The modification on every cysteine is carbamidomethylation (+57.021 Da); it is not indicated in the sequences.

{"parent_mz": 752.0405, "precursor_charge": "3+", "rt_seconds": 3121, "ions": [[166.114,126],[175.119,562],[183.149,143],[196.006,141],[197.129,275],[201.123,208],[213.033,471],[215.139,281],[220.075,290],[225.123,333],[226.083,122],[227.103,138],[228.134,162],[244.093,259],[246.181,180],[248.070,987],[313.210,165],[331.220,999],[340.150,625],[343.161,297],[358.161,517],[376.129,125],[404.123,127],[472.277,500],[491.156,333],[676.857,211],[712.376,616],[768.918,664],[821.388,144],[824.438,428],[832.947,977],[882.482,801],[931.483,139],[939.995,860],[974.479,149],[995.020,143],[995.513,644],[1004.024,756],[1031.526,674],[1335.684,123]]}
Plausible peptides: {"SCQDVQLATFLNGFINDRR": 0.99}
Elemental formula: C96H152N30O31S | Calculated monoisotopic mass: 2253.0960 Da | Error: +1.6 ppm | Share of listed intensity explained: 70% | Bond coverage: 9 of 18 | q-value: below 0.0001 | Protein's organism: Aliivibrio salmonicida | Observed mass: 2253.100 Da | Order not shown by the fragments: S1-C2, T9-D17
Assigned peaks:
y2^2+ 166.114
y1 175.119
a2 220.075
int. VQ 228.134
int. QD 244.093
b2 248.070
y2-H2O 313.210
y2 331.220
int. QDV 343.161
b3 376.129
int. CQD 404.123
b4 491.156
y11^2+ 676.857
y12^2+ 712.376
y13^2+ 768.918
y14-NH3^2+ 824.438
y14^2+ 832.947
y15^2+ 882.482
y16-NH3^2+ 931.483
y16^2+ 939.995
y8-NH3 974.479
y17-H2O^2+ 995.020
y17-NH3^2+ 995.513
y17^2+ 1004.024
y11-NH3 1335.684

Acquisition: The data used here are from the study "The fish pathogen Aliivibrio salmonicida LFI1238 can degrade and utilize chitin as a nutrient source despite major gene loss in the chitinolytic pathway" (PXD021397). Taxonomy: Aliivibrio salmonicida LFI1238. Recorded for this sample: strain: LFI1238; medium: minimal medium with 1% beta-chitin as sole carbon source; time: mid-exponential phase. For digestion, trypsin was used. Spectra were acquired by HCD fragmentation; the instrument was Q Exactive.